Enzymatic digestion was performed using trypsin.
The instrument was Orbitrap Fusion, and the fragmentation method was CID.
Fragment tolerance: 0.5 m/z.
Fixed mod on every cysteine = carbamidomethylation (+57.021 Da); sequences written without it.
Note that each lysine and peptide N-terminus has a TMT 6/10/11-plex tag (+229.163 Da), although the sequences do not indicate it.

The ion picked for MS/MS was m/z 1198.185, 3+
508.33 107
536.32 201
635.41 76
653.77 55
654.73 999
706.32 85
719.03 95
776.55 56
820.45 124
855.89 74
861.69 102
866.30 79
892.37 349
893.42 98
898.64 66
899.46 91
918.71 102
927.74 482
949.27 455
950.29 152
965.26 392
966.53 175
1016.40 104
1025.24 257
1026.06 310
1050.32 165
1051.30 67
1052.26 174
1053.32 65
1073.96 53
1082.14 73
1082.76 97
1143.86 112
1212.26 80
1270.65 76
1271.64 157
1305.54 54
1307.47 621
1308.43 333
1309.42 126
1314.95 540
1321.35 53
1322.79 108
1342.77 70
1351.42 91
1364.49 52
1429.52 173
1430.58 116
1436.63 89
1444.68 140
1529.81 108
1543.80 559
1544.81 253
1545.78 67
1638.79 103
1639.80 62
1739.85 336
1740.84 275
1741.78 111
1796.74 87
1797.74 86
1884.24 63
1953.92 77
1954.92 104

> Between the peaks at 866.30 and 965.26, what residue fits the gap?
The distance between the peaks is 98.96, which fits the residue mass of valine (V), 99.07.

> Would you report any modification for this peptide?
Modifications to report: none.

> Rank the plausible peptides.
DYPTCVSCGCNPVGSASDEPCTGPCVCK, probability 0.99

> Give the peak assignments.
b_2 at 508.33, y_2 at 536.32, y_3 at 635.41, y_9++ at 654.73, b_4 at 706.32, y_10++ at 719.03, y_11++ at 776.55, b_5 at 866.30, y_5 at 892.37, y_5 13C at 893.42, y_15++ at 927.74, y_6 at 949.27, y_6 13C at 950.29, b_6 at 965.26, y_17-H2O++ at 1016.40, y_17++ at 1025.24, y_7 at 1050.32, y_7 13C at 1051.30, b_7 at 1052.26, b_7 13C at 1053.32, y_18++ at 1082.76, b_19++ at 1143.86, b_8 at 1212.26, y_22-H2O++ at 1305.54, y_9 at 1307.47, y_9 13C at 1308.43, y_22++ at 1314.95, b_22++ at 1322.79, b_23++ at 1351.42, y_23++ at 1364.49, b_10 at 1429.52, b_10 13C at 1430.58, y_10 at 1436.63, y_12 at 1638.79, y_12 13C at 1639.80, b_13 at 1739.85, b_13 13C at 1740.84, y_14 or b_14 at 1796.74, b_16 at 1954.92

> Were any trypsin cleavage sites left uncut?
Missed cleavages: none.

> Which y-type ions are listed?
y2, y3, y5, y6, y7, y9, y10, y11, y12, y15, y17, y18, y22 and y23.

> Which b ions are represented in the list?
b2, b4, b5, b6, b7, b8, b10, b13, b16, b19, b22 and b23.